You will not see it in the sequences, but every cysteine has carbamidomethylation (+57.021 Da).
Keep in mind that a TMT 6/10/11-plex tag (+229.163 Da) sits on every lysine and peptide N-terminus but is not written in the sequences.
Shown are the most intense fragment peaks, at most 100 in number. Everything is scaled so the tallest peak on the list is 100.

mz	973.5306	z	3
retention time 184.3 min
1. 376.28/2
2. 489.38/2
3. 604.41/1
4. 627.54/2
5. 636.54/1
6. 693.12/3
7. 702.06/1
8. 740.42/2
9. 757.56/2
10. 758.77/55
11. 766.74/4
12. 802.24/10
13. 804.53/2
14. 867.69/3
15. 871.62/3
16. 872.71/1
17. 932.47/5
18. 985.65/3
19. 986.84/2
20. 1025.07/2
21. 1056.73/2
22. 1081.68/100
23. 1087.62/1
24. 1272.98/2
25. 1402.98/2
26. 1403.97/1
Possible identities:
1) FLLNSPWTTIEAMEANLPGDLK (confidence 90%)
Formula: C128[13C]8H214N28[15N]2O38S
Theoretical neutral mass: 2917.5665 Da
Mass error: +1.2 ppm
Backbone bonds with an ion: 12 of 21
Observed mass: 2917.570 Da
Stretches of unproven order: F1-S5, P6-W7, T8-I10, L17-G19
Assigned peaks: y1 = 376.28, y2 = 489.38, y3 = 604.41, y5-H2O = 740.42, y12++ = 758.77, b11++ = 766.74, b12++ = 802.24, b5 = 804.53, b13++ = 867.69, y6 = 871.62, y6 M+1 = 872.71, b14++ = 932.47, y7 = 985.65, y7 M+1 = 986.84, b7 = 1087.62

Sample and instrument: organism=Paratrimastix pyriformis. Conditions of this sample: material: cells; tmt channels: differential centrifugation subcellular fractions (LOPIT). The proteins were cleaved with trypsin. Instrument = Orbitrap Fusion; fragmentation = CID. Expect fragment mass errors of up to 0.5 m/z.